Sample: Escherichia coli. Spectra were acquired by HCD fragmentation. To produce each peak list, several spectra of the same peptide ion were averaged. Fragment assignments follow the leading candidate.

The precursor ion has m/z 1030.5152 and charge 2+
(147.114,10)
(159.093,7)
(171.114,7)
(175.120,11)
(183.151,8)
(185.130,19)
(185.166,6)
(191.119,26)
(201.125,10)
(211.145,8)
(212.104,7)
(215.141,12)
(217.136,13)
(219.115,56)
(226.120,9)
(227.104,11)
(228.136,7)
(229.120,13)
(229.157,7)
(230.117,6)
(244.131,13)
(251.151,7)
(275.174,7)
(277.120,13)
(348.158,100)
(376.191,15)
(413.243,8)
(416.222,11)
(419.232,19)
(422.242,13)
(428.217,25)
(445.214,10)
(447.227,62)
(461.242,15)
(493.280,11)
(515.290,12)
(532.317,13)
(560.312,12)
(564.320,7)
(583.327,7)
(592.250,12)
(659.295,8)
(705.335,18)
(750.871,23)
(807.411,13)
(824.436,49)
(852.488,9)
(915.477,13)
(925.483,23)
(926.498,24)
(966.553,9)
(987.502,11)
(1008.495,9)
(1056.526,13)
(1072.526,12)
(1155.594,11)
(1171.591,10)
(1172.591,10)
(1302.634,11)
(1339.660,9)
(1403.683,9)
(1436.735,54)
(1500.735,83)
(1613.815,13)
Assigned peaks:
m/z 147.114: y1 +K
m/z 275.174: y2 +Q
m/z 422.242: y3 +F
m/z 493.280: y4 +A
m/z 564.320: y5 +A
m/z 824.436: y7 +PY
m/z 925.483: y8 +T
m/z 1056.526: y9 +M
m/z 1155.594: y10 +V
m/z 1302.634: y11 +M(+15.99)
m/z 1403.683: y12 +T
m/z 1500.735: y13 +P
m/z 750.871: y13^2
m/z 1613.815: y14 +L
m/z 807.411: y14^2
m/z 219.115: b2 +AF
m/z 348.158: b3 +E
m/z 447.227: b4 +V
m/z 560.312: b5 +L
m/z 1436.735: y13-CH4SO
m/z 191.119: a2
m/z 419.232: a4
m/z 532.317: a5
m/z 183.151: LP-CO internal
m/z 201.125: EV-CO internal
m/z 211.145: LP internal
m/z 229.120: EV internal
m/z 277.120: FE internal
m/z 376.191: FEV internal
m/z 445.214: PTM(+15.99)V internal
m/z 926.498: y8 13C
Top hit: AFEVLPTM(+15.99)VMTPYAAFQK (0.85) / AFEVLPTMVM(+15.99)TPYAAFQK (0.15)
Theoretical neutral mass: 2059.0159 Da; Bond coverage: 15 of 17; Organism: Escherichia coli; Residues whose order the peaks leave open: A1-F2, P12-Y13